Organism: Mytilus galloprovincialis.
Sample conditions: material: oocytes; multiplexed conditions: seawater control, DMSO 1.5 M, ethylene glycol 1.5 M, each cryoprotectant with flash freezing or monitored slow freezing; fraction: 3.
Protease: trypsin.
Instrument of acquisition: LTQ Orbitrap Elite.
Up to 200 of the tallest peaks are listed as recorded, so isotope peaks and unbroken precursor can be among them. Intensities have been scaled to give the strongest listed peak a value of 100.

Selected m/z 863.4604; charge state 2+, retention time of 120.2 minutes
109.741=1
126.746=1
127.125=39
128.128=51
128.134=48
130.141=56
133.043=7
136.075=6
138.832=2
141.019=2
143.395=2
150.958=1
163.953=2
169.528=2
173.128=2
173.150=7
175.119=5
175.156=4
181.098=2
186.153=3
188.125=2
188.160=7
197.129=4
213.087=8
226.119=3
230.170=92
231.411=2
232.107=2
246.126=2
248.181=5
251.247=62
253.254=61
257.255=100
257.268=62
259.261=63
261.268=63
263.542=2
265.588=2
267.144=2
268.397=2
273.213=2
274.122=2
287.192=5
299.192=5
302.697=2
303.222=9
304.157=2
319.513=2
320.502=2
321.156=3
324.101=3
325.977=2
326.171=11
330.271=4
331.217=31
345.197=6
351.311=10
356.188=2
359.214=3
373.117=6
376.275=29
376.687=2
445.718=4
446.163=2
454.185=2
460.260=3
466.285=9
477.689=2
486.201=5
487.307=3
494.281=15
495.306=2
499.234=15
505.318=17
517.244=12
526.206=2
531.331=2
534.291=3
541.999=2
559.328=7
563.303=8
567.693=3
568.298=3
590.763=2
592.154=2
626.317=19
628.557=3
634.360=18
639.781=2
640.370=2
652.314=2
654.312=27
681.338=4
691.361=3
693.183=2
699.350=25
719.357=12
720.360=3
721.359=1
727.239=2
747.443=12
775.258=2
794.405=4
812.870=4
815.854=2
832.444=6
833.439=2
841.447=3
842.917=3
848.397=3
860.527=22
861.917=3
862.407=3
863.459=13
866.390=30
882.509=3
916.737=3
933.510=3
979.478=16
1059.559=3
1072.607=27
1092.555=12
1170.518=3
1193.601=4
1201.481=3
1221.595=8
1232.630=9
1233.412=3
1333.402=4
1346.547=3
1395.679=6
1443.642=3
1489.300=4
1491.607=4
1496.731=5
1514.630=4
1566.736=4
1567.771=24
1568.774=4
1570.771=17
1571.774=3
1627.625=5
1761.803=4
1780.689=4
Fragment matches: 127.125 (reporter ion) | 128.128 (reporter ion) | 128.134 (reporter ion) | 130.141 (reporter ion) | 133.043 (C(cam) immonium) | 136.075 (Y immonium) | 230.170 (tag ion) | 303.222 (a1) | 326.171 (int PDL) | 331.217 (b1) | 373.117 (int C(cam)PD) | 376.275 (y1) | 466.285 (a2) | 486.201 (int C(cam)PDL) | 487.307 (y2-H2O) | 494.281 (b2) | 505.318 (y2) | 568.298 (int PDLLE) | 626.317 (a3) | 634.360 (y3) | 654.312 (b3) | 747.443 (y4) | 860.527 (y5) | 863.459 (precursor++) | 866.390 (b5) | 979.478 (b6) | 1072.607 (y7) | 1092.555 (b7) | 1193.601 (a8) | 1221.595 (b8) | 1232.630 (y8)
Best hit: (tmt)-TYC(cam)PDLLEEK(tmt)
Probability: 99%
Close rivals: nothing close
Molecular formula: C71[13C]8H126N14[15N]2O24S
Precursor error: +0.1 ppm
Backbone bonds with an ion: 8 of 9
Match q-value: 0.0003
Measured neutral mass: 1724.906 Da
Residues the ladder does not order: P4-D5